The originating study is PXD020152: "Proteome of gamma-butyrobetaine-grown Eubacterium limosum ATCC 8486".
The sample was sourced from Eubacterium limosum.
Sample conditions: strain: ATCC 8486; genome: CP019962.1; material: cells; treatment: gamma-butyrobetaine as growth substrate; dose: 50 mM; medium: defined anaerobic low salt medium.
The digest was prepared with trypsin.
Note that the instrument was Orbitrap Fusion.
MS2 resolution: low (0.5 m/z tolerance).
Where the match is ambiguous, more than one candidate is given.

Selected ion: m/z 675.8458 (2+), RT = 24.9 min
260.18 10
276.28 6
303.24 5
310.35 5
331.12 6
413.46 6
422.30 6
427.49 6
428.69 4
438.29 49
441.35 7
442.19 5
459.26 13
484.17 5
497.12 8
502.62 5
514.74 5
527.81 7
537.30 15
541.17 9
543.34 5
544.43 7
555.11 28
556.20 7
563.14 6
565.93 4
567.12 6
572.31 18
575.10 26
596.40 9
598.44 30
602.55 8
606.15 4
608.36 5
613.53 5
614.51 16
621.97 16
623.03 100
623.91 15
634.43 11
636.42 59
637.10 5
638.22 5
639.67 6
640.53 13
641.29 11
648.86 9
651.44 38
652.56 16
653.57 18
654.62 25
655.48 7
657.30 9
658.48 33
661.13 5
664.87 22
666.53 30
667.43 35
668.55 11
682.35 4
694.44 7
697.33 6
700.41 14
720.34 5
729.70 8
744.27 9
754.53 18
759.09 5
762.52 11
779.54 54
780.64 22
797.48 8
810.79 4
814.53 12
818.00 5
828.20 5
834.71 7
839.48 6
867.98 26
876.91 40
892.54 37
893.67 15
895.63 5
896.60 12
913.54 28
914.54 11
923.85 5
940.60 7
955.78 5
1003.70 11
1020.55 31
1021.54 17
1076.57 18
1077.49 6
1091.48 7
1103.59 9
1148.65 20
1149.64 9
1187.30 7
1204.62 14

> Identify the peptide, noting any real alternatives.
AMGAQIQNVYQK
Match probability: 0.99

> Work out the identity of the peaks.
260.18 b3 | 303.24 a4 | 331.12 b4 | 438.29 y3 | 441.35 b5-H2O | 459.26 b5 | 537.30 y4 | 572.31 b6 | 575.10 y10^2+ | 640.53 y11^2+ | 651.44 y5 | 652.56 y5 13C | 666.53 precursor-H2O^2+ | 682.35 b7-H2O | 700.41 b7 | 779.54 y6 | 780.64 y6 13C | 797.48 b8-NH3 | 814.53 b8 | 892.54 y7 | 893.67 y7 13C | 913.54 b9 | 914.54 b9 13C | 1020.55 y8 | 1021.54 y8 13C | 1076.57 b10 | 1077.49 b10 13C | 1148.65 y10 | 1149.64 y10 13C | 1204.62 b11